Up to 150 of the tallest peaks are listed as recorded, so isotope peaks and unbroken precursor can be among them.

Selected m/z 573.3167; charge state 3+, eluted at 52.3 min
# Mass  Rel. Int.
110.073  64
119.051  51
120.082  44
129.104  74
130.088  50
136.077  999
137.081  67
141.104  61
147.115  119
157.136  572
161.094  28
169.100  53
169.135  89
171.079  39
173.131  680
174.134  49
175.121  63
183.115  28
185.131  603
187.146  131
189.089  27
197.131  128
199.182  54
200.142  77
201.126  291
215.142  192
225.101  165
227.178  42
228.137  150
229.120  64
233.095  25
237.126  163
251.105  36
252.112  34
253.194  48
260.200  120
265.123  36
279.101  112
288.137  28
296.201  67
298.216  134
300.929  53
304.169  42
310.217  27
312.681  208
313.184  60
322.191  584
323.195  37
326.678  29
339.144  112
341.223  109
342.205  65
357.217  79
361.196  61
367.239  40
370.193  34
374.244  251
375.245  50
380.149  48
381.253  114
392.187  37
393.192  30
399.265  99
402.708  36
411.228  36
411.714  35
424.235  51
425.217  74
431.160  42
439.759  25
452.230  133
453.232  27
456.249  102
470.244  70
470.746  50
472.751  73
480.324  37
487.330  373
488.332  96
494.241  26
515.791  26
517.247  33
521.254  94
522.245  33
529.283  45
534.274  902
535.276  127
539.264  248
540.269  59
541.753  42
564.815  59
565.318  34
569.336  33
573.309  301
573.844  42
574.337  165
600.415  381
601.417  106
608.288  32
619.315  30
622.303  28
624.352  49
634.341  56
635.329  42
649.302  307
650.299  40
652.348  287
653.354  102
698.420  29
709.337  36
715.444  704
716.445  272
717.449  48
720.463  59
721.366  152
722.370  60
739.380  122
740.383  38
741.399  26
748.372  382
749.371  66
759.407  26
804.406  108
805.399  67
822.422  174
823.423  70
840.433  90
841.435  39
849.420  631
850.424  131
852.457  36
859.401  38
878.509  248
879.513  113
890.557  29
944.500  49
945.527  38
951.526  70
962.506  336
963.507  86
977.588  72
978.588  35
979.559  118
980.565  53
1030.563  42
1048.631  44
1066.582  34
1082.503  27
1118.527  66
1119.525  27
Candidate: SLSHNLSTYDLLNIK (prob. 0.99)
Formula: C76H124N20O25 | Monoisotopic mass: 1716.9046 Da | Precursor error: +13.7 ppm | Intensity explained: 51% | Backbone bonds with an ion: 12 of 14 | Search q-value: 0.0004 | Measured neutral mass: 1716.928 Da | Peptide ends: one end was not made by the enzyme | Residues the ladder does not order: S1-L2, S3-H4
Explained peaks: 110.073 Imm-H, 129.104 y1-18, 130.088 y1-17, 136.077 Imm-Y, 137.081 Imm-Y isotope, 147.115 y1, 161.094 internal-ST-28, 171.079 internal-ST-18, 173.131 a2, 174.134 a2 isotope, 183.115 b2-18, 189.089 internal-ST, 199.182 internal-LL-28, 200.142 internal-NL-28, 201.126 b2, 225.101 internal-SH, 227.178 internal-LL, 228.137 internal-NL, 229.120 internal-DL, 237.126 internal-TY-28, 251.105 internal-YD-28, 252.112 internal-HN, 260.200 y2, 265.123 internal-TY, 279.101 internal-YD, 326.678 b6^2, 339.144 internal-SHN, 341.223 internal-LLN, 342.205 internal-DLL, 357.217 y3-17, 370.193 b7^2, 374.244 y3, 375.245 y3 isotope, 380.149 internal-TYD, 392.187 internal-YDL, 411.714 b8-18^2, 425.217 b4, 439.759 y7^2, 452.230 internal-LSHN, 453.232 internal-LSHN isotope, 456.249 internal-DLLN, 487.330 y4, 488.332 y4 isotope, 521.254 b5-18, 539.264 b5, 540.269 b5 isotope, 600.415 y5, 601.417 y5 isotope, 624.352 a6, 634.341 b6-18, 652.348 b6, 653.354 b6 isotope, 698.420 y6-17, 715.444 y6, 716.445 y6 isotope, 717.449 y6 2nd isotope, 721.366 b7-18, 722.370 b7-18 isotope, 739.380 b7, 740.383 b7 isotope, 759.407 y13^2, 822.422 b8-18, 823.423 b8-18 isotope, 840.433 b8, 841.435 b8 isotope, 878.509 y7, 879.513 y7 isotope, 979.559 y8, 980.565 y8 isotope, 1066.582 y9, 1118.527 b10, 1119.525 b10 isotope

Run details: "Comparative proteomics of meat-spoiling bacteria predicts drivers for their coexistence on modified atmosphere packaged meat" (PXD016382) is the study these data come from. The sample: material: bacterial cells; medium: meat simulation medium; time: exponential growth phase. The peptides result from digestion with trypsin. Note that the data were acquired on Q Exactive HF-X with HCD fragmentation.